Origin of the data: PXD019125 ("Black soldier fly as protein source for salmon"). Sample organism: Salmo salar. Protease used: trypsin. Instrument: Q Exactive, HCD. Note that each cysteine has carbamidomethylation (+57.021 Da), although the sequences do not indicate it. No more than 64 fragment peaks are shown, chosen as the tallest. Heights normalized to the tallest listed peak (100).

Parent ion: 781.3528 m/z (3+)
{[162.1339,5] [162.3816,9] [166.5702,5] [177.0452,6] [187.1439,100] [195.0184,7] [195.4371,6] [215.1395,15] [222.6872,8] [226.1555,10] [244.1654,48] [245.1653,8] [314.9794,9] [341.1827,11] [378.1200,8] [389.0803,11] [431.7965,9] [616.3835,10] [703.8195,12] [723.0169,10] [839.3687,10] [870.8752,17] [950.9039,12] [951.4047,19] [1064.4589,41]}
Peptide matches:
  TLGGLCGNYNGDRNDEFTNPK (confidence 90%)
Precursor mass error: -1.2 ppm; Matched intensity: 70%; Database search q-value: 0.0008; Measured neutral mass: 2341.037 Da; Order taken from the database: T1-L2, G3-L5, G7-Y9, N10-N19, P20-K21
Fragment assignments: y2 +PK = 244.1654, y12²⁺ = 703.8195, y15²⁺ +GNY = 870.8752, y16²⁺ +C = 950.9039, y19²⁺ +GGL = 1064.4589, b2 +TL = 215.1395, y2-H2O = 226.1555, y3-NH3 = 341.1827, a2 = 187.1439, y16²⁺ 13C = 951.4047